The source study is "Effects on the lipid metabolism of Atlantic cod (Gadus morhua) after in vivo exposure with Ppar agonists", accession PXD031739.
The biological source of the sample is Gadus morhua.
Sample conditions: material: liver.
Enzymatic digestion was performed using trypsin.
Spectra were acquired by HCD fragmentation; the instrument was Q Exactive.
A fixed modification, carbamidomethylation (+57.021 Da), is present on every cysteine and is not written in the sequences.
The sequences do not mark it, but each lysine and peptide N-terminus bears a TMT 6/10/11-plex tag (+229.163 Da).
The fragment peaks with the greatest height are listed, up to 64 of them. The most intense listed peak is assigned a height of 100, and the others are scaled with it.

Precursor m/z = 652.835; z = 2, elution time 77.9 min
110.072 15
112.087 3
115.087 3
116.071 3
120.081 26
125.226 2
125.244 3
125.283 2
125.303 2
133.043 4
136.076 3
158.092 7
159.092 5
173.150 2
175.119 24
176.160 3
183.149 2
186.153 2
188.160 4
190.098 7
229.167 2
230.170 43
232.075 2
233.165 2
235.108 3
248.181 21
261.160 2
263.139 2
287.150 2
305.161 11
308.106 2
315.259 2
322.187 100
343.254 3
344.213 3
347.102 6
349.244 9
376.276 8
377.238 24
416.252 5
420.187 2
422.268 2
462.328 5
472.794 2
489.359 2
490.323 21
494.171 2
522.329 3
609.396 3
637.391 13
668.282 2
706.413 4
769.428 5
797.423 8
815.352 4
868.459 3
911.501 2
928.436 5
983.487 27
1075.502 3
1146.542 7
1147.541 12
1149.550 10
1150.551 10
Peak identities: 175.119: y1, 322.187: y2, 668.282: y5, 815.352: y6, 928.436: y7, 377.238: b1, 490.323: b2, 637.391: b3, 797.423: b4, 868.459: b5, 983.487: b6, 158.092: y1-NH3, 305.161: y2-NH3, 420.187: y3-NH3, 349.244: a1, 462.328: a2, 609.396: a3, 769.428: a4, 232.075: internal CA, 233.165: internal LF-CO, 261.160: internal LF, 308.106: internal FC, 347.102: internal CAD, 494.171: internal FCAD, 112.087: imm(R-NH3), 120.081: imm(F), 133.043: imm(C(cam)), 230.170: whole tag
Candidates, best first:
#1 FLFCADFR	0.99
Modifications: only the fixed ones | Chemical formula: C59[13C]4H90N13[15N]O14S | Theoretical neutral mass: 1303.6586 Da | Intensity explained: 69% | Backbone bonds with an ion: 7 of 7 | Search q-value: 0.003 | Protein match: High mobility group box 1b (LOC115561521, A0A8C5F6X9) | Observed mass: 1303.655 Da